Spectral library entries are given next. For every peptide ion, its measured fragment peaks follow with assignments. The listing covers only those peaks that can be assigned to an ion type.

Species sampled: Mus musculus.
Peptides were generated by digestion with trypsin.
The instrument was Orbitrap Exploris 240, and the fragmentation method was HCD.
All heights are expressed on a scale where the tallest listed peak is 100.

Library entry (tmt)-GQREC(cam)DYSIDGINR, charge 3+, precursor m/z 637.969
459.26	100% y4
488.22	63% b6²⁺
175.12	44% y1
136.07	36% imm. Y
727.32	34% b10²⁺
937.46	30% y8
613.27	28% b8²⁺
774.40	26% y7
756.33	25% b11²⁺ 13C
574.29	25% y5
958.41	24% b6-NH3
272.13	24% y2-NH3
755.83	23% b11²⁺
683.36	22% b4-NH3
554.32	17% b3-NH3
230.17	15% cleaved tag
687.37	14% y6
112.09	12% imm. R-NH3
415.24	12% b2
133.04	10% imm. C(cam)
569.75	9% b7²⁺
158.09	9% y1-NH3
442.23	8% y4-NH3
604.26	8% b8-H2O²⁺
975.44	7% b6
1052.48	6% y9
289.16	6% y2
669.81	6% b9²⁺
632.30	6% p-NH3³⁺
251.10	5% YS internal
1212.51	5% y10
286.17	5% b3²⁺
276.06	5% C(cam)D internal
342.18	5% b4-NH3²⁺
1225.53	5% b8
557.26	5% y5-NH3
286.14	5% IDG internal
287.19	4% b1
Posterior probability: 0.99

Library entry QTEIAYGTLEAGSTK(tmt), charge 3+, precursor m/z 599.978
621.37	100% y4
376.27	86% y1
692.40	63% y5
230.17	52% cleaved tag
136.07	50% imm. Y
477.32	44% y2
564.35	38% y3
525.26	28% b5-H2O
846.38	23% b8-H2O
243.13	20% EI internal
543.27	18% b5
459.31	18% y2-H2O
359.15	18% b3
821.44	16% y6
603.36	16% y4-H2O
341.14	16% b3-H2O
455.21	16% b4-NH3
230.11	15% b2
674.39	15% y5-H2O
215.14	14% TL internal
526.24	13% b5-NH3
212.10	13% b2-H2O
304.12	12% YGT-H2O internal
454.22	12% b4-H2O
342.12	11% b3-NH3
803.43	10% y6-H2O
472.23	10% b4
745.34	9% b7-H2O
213.08	9% b2-NH3
688.32	9% b6-H2O
187.14	8% TL-CO internal
235.10	8% AY internal
864.40	8% b8
344.18	7% TEI internal
322.13	7% YGT internal
230.16	6% y2-H2O²⁺
231.09	6% TE internal
197.13	6% TL-H2O internal
Posterior probability: 0.99

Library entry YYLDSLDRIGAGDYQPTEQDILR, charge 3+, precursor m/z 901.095
136.07	100% imm. Y
971.50	52% y8
299.13	46% a2
401.28	20% y3
175.12	15% y1
327.13	12% b2
874.45	10% y7
1439.65	10% b13
1262.61	10% y10
644.36	9% y5
773.40	8% y6
1074.53	8% y19²⁺ 13C
1188.57	6% y21²⁺ 13C
571.22	6% PTEQD internal
1074.02	5% y19²⁺
1082.53	5% y9-NH3
1065.52	5% y19-NH3²⁺
516.31	5% y4
181.09	4% PT-H2O internal
953.49	4% y8-H2O
244.09	4% QD internal
171.11	4% IG internal
1026.47	4% b8
288.20	4% y2
1099.55	3% y9
1188.08	3% y21²⁺
201.12	3% SL internal
316.15	3% LDS internal
112.09	3% imm. R-NH3
1562.72	3% y14
229.11	3% LD internal
199.10	3% PT internal
Posterior probability: 0.99

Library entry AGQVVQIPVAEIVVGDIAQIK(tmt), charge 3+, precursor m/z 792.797
376.27	100% y1
688.44	87% y4
489.35	68% y2
617.41	56% y3
257.12	54% b3
397.20	47% PVAE internal
696.39	45% b7
973.57	44% y7
510.28	39% PVAEI internal
356.19	34% b4
609.35	26% PVAEIV internal
583.31	24% b6
230.17	22% cleaved tag
1092.59	22% b11
1072.64	22% y8
197.13	21% PV internal
455.25	20% b5
600.38	19% y3-NH3
801.53	18% y5
268.16	17% PVA internal
169.13	15% PV-CO internal
228.13	14% QV internal
916.55	13% y6
272.12	13% VGD internal
327.20	12% QVV internal
328.19	11% a4
1171.70	11% y9
679.37	11% b7-NH3
186.08	9% GQ internal
314.17	9% AEI internal
200.10	8% AQ internal
199.14	8% VV internal
171.15	8% VV-CO internal
201.08	8% AE internal
286.14	7% GDI internal
566.28	7% b6-NH3
671.42	7% y4-NH3
427.26	7% a5
413.23	7% VAEI internal
285.15	7% GQV internal
892.51	6% b9
438.23	6% b5-NH3
599.40	6% y3-H2O
963.55	5% b10
357.17	5% GDIA internal
229.13	5% a3
668.40	5% a7
Posterior probability: 0.99